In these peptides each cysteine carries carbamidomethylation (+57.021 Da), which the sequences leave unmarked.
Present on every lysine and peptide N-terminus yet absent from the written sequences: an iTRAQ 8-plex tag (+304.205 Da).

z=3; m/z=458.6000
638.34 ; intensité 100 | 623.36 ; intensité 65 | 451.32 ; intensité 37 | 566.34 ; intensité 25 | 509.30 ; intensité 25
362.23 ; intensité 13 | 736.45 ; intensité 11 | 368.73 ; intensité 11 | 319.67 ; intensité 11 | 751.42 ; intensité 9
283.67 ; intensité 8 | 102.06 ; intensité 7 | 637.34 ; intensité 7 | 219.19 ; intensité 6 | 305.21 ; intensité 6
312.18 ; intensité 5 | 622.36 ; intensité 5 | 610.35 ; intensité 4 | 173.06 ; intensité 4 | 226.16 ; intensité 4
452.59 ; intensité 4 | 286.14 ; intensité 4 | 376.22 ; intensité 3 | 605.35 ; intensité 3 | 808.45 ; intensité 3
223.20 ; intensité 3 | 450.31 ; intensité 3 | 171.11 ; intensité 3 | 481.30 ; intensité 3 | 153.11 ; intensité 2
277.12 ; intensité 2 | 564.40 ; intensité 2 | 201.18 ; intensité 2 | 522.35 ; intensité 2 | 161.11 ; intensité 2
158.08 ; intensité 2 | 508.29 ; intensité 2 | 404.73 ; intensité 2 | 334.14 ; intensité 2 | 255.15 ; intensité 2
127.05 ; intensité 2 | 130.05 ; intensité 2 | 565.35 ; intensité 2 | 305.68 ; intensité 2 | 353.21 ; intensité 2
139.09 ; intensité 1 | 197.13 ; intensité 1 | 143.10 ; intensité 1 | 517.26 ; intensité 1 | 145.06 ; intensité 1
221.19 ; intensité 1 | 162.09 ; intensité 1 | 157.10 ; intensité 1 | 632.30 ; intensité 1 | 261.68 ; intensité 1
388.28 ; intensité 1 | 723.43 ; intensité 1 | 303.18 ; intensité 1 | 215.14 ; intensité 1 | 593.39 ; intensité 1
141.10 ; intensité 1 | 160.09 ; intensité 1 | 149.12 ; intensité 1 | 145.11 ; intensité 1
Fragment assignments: 638.34 is b3, 623.36 is y3, 451.32 is y1, 566.34 is y2, 509.30 is b2, 362.23 is b1, 736.45 is y4, 368.73 is y4++, 751.42 is b4, 283.67 is y2++, 102.06 is imm. E, 305.21 is whole tag, 312.18 is y3++, 610.35 is a3, 173.06 is int. GD, 226.16 is y1++, 452.59 is precursor-H2O+++, 286.14 is int. LGD, 605.35 is y3-H2O, 808.45 is b5, 171.11 is int. LG, 481.30 is a2, 277.12 is int. FE, 145.06 is int. GD-CO, 723.43 is a4, 303.18 is y3-H2O++
Interpretation: GFELGDK (prob. 99%)
PTMs: only the fixed ones
Explained intensity: 81%
Bond coverage: 6 of 6
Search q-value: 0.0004
From protein: CSD domain-containing protein (PHATRDRAFT_47905, B7G5B5)
Location: 150-156
Order taken from the database: none

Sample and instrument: Species sampled: Phaeodactylum tricornutum. Conditions of this sample: material: cells. Digested with trypsin. Instrument | LTQ Orbitrap Velos.